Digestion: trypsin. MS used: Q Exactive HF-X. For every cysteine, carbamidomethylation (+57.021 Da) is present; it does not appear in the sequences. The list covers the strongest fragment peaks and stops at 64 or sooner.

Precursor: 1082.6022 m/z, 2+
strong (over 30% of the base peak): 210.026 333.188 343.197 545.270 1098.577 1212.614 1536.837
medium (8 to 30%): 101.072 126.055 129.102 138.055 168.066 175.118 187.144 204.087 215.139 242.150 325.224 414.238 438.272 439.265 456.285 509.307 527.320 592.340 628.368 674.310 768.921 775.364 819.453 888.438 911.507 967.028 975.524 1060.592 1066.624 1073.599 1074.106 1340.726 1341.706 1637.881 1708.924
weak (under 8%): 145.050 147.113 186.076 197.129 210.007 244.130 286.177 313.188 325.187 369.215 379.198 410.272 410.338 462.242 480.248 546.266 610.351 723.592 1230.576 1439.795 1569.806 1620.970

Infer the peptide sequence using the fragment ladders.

With a charge of 2+, the precursor at m/z 1082.6022 amounts to 2163.190 Da as a neutral molecule.

y-ion ladder, read starting at the C-terminus, from H2O plus a proton (19.018):
y1 175.118: +156.100 = R
y3 333.188: +158.070 = a mass that would fit A + S, or G + T
y5 545.270: +212.082 = a mass that would fit D + P
y6 674.310: +129.040 = E
y7 775.364: +101.054 = T
y8 888.438: +113.074 = L/I
y10 1098.577: +210.139 = a mass that would fit L/I + P
y11 1212.614: +114.037 = N
y12 1340.726: +128.112 = K
y13 1439.795: +99.069 = V
y14 1536.837: +97.042 = P
y15 1637.881: +101.044 = T
y16 1708.924: +71.043 = A
Beyond the last y ion, up to the whole peptide (MH+): 455.27 = a gap (residues unknown)

b series | from N-terminus | start H+ (1.007):
b2 215.139: +214.132 = a mass that would fit L/I + T
b3 343.197: +128.058 = Q
b4 456.285: +113.088 = L/I
b5 527.320: +71.035 = A
b6 628.368: +101.048 = T
b ion 1066.624: +438.256 = a gap (residues unknown)

From these steps alone: [214.132 Da]QLATPVKN[210.139 Da]LTE[212.082 Da][158.070 Da]R. L is written for L/I.

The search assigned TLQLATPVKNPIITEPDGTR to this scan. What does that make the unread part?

214.132: TL, 214.132 by calculation
210.139: PI, 210.137 by calculation
212.082: PD, 212.080 by calculation
158.070: GT, 158.069 by calculation
The peptide's calculated mass is 2163.190 Da.

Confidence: very strong
Fragment annotation: 1536.84 -> y14, 333.19 -> y3, 1098.58 -> y10, 545.27 -> y5, 343.20 -> b3, 1212.61 -> y11, 101.07 -> Imm-Q, 1074.11 -> precursor-NH3(2+), 1637.88 -> y15, 1340.73 -> y12, 819.45 -> y15(2+), 456.29 -> b4, 775.36 -> y7, 527.32 -> b5, 768.92 -> y14(2+), 325.22 -> int(PVK), 1708.92 -> y16, 628.37 -> b6, 1073.60 -> precursor-H2O(2+), 215.14 -> b2, 439.27 -> int(PVKN), 242.15 -> int(LQ), 674.31 -> y6, 888.44 -> y8, 187.14 -> a2, 911.51 -> y17(2+), 438.27 -> b4-H2O, 175.12 -> y1, 1066.62 -> b10, 509.31 -> b5-H2O, 967.03 -> y18-NH3(2+), 975.52 -> y18(2+), 369.22 -> int(ATPV), 313.19 -> int(QLA), 610.35 -> b6-H2O, 197.13 -> b2-H2O, 325.19 -> b3-H2O, 286.18 -> int(LAT), 1439.80 -> y13